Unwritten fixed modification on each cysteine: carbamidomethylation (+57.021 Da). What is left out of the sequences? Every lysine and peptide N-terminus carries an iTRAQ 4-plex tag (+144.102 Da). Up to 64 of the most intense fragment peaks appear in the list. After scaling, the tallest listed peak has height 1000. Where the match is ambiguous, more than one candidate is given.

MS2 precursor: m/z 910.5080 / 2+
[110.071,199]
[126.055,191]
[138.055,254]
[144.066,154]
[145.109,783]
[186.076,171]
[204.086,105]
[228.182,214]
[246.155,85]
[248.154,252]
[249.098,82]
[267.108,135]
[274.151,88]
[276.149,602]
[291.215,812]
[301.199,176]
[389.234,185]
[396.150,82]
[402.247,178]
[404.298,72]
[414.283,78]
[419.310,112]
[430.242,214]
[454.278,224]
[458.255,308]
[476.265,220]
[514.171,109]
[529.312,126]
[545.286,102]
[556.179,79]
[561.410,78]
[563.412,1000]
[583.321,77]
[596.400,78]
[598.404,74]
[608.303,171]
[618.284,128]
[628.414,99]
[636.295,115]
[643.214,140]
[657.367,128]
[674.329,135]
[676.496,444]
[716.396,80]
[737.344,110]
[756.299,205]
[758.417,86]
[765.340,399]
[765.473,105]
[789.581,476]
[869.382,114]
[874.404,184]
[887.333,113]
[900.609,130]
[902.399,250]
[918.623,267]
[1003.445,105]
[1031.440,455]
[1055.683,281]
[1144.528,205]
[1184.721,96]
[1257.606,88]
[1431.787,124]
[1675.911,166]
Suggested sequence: MLSCEHELLKK (prob. 0.99)
Formula: C71[13C]9H138N19[15N]3O21S2
Precursor mass error: -2.6 ppm
Bond coverage: 10 of 10
Protein's organism: Mus musculus
Observed mass: 1819.001 Da
Fragment matches:
291.215: y1
563.412: y2
676.496: y3
789.581: y4
918.623: y5
1055.683: y6
1184.721: y7
1431.787: y9
716.396: y9 2+
276.149: b1
389.234: b2
476.265: b3
636.295: b4
765.340: b5
902.399: b6
1031.440: b7
1144.528: b8
1257.606: b9
900.609: y5-H2O
458.255: b3-H2O
618.284: b4-H2O
248.154: a1
608.303: a4
737.344: a5
874.404: a6
1003.445: a7
249.098: internal-EH-H2O
267.108: internal-EH
396.150: internal-EHE
514.171: internal-SCEH
556.179: internal-CEHE
628.414: internal-ELLK
110.071: H immonium
145.109: tag ion

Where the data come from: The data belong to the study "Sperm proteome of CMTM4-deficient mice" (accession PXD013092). The sample was taken from Mus musculus. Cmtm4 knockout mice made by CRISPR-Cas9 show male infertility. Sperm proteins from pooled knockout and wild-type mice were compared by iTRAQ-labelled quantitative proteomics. The enzyme used for digestion was trypsin. Run on Q Exactive.